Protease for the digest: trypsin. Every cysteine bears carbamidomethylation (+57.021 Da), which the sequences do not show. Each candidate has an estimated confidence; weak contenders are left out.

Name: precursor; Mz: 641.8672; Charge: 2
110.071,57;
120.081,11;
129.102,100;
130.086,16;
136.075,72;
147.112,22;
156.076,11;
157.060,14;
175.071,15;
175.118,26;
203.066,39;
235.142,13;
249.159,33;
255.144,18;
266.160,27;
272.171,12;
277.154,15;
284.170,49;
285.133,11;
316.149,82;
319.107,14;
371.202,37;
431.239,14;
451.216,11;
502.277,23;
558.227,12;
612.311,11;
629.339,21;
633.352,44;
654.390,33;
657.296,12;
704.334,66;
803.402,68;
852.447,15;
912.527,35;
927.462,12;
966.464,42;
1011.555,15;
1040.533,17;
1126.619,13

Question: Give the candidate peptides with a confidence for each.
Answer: {"RVDAVIPPYPR": "99%"}

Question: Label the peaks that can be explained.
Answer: 136.08 imm Y | 633.35 precursor-NH3^2+ | 371.20 b3 | 912.53 y8 | 654.39 b6 | 175.12 y1 | 629.34 y5 | 255.14 y2-NH3 | 1011.56 b9 | 1126.62 y10 | 272.17 y2 | 612.31 y5-NH3

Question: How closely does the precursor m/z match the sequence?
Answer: A theoretical m/z of 641.8670 puts the error at +0.4 ppm.